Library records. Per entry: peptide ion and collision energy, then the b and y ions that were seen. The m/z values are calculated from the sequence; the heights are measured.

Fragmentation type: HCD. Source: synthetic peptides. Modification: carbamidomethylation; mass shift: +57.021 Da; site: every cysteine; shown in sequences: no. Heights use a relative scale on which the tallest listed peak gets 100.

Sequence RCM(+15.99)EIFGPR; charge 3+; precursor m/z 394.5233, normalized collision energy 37
1. 165.10|1.0 y3²⁺
2. 175.12|34.0 y1
3. 232.59|10.0 b3²⁺
4. 272.17|13.0 y2
5. 297.11|2.0 b4²⁺
6. 317.14|25.0 b2
7. 329.19|38.0 y3
8. 464.17|31.0 b3
9. 476.26|100.0 y4
10. 589.35|5.0 y5
11. 593.22|39.0 b4
12. 706.30|2.0 b5
13. 718.39|1.0 y6

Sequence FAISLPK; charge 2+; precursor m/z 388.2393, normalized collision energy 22
1. 147.11|2.0 y1
2. 219.11|53.0 b2
3. 244.17|33.0 y2
4. 279.19|6.0 y5²⁺
5. 332.20|3.0 b3
6. 357.25|5.0 y3
7. 419.23|2.0 b4
8. 444.28|32.0 y4
9. 557.37|100.0 y5
10. 628.40|46.0 y6

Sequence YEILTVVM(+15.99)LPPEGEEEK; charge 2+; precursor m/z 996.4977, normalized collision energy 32
1. 276.16|1.0 y2
2. 293.11|35.0 b2
3. 405.20|1.0 y3
4. 406.20|15.0 b3
5. 519.28|3.0 b4
6. 591.26|9.0 y5
7. 620.33|3.0 b5
8. 719.40|1.0 b6
9. 720.30|1.0 y6
10. 817.36|12.0 y7
11. 914.41|100.0 y8
12. 965.50|2.0 b8
13. 1027.49|13.0 y9
14. 1174.53|9.0 y10
15. 1273.60|13.0 y11
16. 1372.67|6.0 y12
17. 1473.71|7.0 y13
18. 1586.80|2.0 y14

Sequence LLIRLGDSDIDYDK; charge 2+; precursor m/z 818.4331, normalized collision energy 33
1. 147.11|43.0 y1
2. 227.18|17.0 b2
3. 262.14|63.0 y2
4. 425.20|58.0 y3
5. 492.28|4.0 b9²⁺
6. 496.36|11.0 b4
7. 540.23|26.0 y4
8. 606.34|4.0 b11²⁺
9. 609.44|4.0 b5
10. 653.31|23.0 y5
11. 666.47|3.0 b6
12. 705.35|5.0 y12²⁺
13. 761.89|1.0 y13²⁺
14. 781.49|53.0 b7
15. 855.37|21.0 y7
16. 868.53|5.0 b8
17. 970.40|1.0 y8
18. 983.55|95.0 b9
19. 1027.42|6.0 y9
20. 1096.64|16.0 b10
21. 1140.51|6.0 y10
22. 1211.66|100.0 b11
23. 1374.73|13.0 b12
24. 1489.75|25.0 b13

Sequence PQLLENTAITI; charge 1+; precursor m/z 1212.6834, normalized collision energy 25
1. 226.12|9.0 b2
2. 339.20|22.0 b3
3. 452.29|21.0 b4
4. 581.33|37.0 b5
5. 695.37|27.0 b6
6. 761.40|6.0 y7
7. 796.42|17.0 b7
8. 867.46|45.0 b8
9. 980.54|100.0 b9
10. 1081.59|35.0 b10

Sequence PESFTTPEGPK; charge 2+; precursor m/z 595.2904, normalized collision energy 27
1. 227.10|62.0 b2
2. 244.17|3.0 y2
3. 301.19|11.0 y3
4. 314.13|19.0 b3
5. 461.20|5.0 b4
6. 527.28|21.0 y5
7. 562.25|2.0 b5
8. 628.33|14.0 y6
9. 663.30|3.0 b6
10. 729.38|28.0 y7
11. 876.45|19.0 y8
12. 889.39|1.0 b8
13. 963.48|100.0 y9
14. 1092.52|25.0 y10

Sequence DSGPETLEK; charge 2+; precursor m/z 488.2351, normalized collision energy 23
1. 147.11|16.0 y1
2. 203.07|43.0 b2
3. 260.09|4.0 b3
4. 276.16|8.0 y2
5. 357.14|1.0 b4
6. 358.69|53.0 y6²⁺
7. 387.21|75.0 y7²⁺
8. 389.24|6.0 y3
9. 430.72|20.0 y8²⁺
10. 486.18|3.0 b5
11. 490.29|12.0 y4
12. 587.23|1.0 b6
13. 619.33|9.0 y5
14. 700.31|2.0 b7
15. 716.38|46.0 y6
16. 773.40|100.0 y7
17. 829.36|4.0 b8
18. 860.44|2.0 y8

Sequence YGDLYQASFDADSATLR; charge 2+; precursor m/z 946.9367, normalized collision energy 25
1. 175.12|7.0 y1
2. 221.09|1.0 b2
3. 288.20|4.0 y2
4. 336.12|52.0 b3
5. 389.25|9.0 y3
6. 449.20|30.0 b4
7. 460.29|5.0 y4
8. 547.32|20.0 y5
9. 612.27|28.0 b5
10. 641.31|3.0 y12²⁺
11. 662.35|11.0 y6
12. 722.84|6.0 y13²⁺
13. 733.38|20.0 y7
14. 740.33|22.0 b6
15. 779.38|3.0 y14²⁺
16. 811.36|22.0 b7
17. 848.41|34.0 y8
18. 865.41|1.0 y16²⁺
19. 898.39|7.0 b8
20. 995.48|39.0 y9
21. 1045.46|3.0 b9
22. 1082.51|96.0 y10
23. 1153.55|100.0 y11
24. 1160.49|4.0 b10
25. 1231.53|2.0 b11
26. 1281.61|68.0 y12
27. 1346.55|3.0 b12
28. 1444.67|35.0 y13
29. 1504.62|1.0 b14
30. 1557.75|2.0 y14

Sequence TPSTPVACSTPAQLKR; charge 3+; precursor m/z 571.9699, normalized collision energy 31
1. 175.12|12.0 y1
2. 199.11|17.0 b2
3. 286.14|7.0 b3
4. 303.21|3.0 y2
5. 308.20|1.0 y5²⁺
6. 356.73|43.0 y6²⁺
7. 387.19|9.0 b4
8. 407.25|4.0 y7²⁺
9. 416.30|5.0 y3
10. 450.77|1.0 y8²⁺
11. 484.24|1.0 b5
12. 530.78|7.0 y9²⁺
13. 544.36|7.0 y4
14. 566.30|21.0 y10²⁺
15. 583.31|14.0 b6
16. 615.39|9.0 y5
17. 615.83|6.0 y11²⁺
18. 654.35|10.0 b7
19. 664.36|74.0 y12²⁺
20. 712.45|100.0 y6
21. 714.89|13.0 y13²⁺
22. 758.40|24.0 y14²⁺
23. 806.93|7.0 y15²⁺
24. 813.49|9.0 y7
25. 814.38|3.0 b8
26. 900.53|15.0 y8
27. 1060.56|9.0 y9
28. 1131.59|13.0 y10
29. 1230.66|1.0 y11

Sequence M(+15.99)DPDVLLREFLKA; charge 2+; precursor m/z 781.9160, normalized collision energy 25
1. 218.15|17.0 y2
2. 263.07|13.0 b2
3. 331.23|5.0 y3
4. 475.15|5.0 b4
5. 544.84|4.0 y9²⁺
6. 574.22|4.0 b5
7. 616.80|4.0 b10²⁺
8. 650.88|100.0 y11²⁺
9. 673.34|8.0 b11²⁺
10. 708.40|3.0 y12²⁺
11. 737.39|13.0 b12²⁺
12. 763.45|4.0 y6
13. 876.53|5.0 y7
14. 989.61|5.0 y8
15. 1085.53|4.0 b9
16. 1088.68|3.0 y9
17. 1232.60|7.0 b10
18. 1300.76|7.0 y11
19. 1345.68|19.0 b11

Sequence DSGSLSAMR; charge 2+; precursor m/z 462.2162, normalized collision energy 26
1. 175.12|8.0 y1
2. 203.07|27.0 b2
3. 260.09|5.0 b3
4. 289.16|3.0 y5²⁺
5. 306.16|6.0 y2
6. 347.12|14.0 b4
7. 377.20|22.0 y3
8. 460.20|4.0 b5
9. 464.23|100.0 y4
10. 577.31|61.0 y5
11. 664.34|36.0 y6
12. 721.37|97.0 y7
13. 808.40|2.0 y8